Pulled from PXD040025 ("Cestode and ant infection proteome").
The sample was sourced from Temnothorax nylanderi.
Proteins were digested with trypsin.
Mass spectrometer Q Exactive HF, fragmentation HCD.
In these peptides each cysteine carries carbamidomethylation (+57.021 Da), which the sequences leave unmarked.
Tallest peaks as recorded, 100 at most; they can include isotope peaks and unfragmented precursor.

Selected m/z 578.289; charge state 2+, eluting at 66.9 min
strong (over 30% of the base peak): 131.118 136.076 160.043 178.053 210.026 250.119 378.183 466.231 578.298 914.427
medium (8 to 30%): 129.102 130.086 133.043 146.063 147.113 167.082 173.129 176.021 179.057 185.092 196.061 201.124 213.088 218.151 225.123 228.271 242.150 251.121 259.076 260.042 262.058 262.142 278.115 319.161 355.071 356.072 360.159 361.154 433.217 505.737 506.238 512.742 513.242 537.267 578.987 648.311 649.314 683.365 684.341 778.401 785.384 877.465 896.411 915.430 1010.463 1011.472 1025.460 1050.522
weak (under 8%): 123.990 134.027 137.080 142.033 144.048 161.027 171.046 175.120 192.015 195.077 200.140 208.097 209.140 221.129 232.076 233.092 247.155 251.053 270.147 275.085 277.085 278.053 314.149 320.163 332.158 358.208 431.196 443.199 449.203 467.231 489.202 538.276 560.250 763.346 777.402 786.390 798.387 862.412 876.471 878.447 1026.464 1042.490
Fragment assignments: 129.102: y(1)-H2O, 130.086: y(1)-NH3, 147.113: y(1), 225.123: b(2)-NH3, 242.150: b(2), 262.142: y(2), 319.161: y(3), 320.163: internal-TFA, 449.203: y(4)-NH3, 466.231: y(4), 467.231: internal-TFAF, 512.742: y(9)-H2O 2+, 513.242: y(9)-H2O 2+ iso1, 537.267: y(5), 684.341: y(6), 785.384: y(7), 786.390: y(7) iso1, 896.411: y(8)-H2O, 914.427: y(8), 915.430: y(8) iso1, 1025.460: y(9)-NH3, 1026.464: y(9)-NH3 iso1, 1042.490: y(9)
Match: LQETFAFGDK (99%)
Modifications: none
Calculated monoisotopic mass: 1154.5608 Da
Intensity explained: 28%
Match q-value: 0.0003
Precursor neutral mass: 1154.563 Da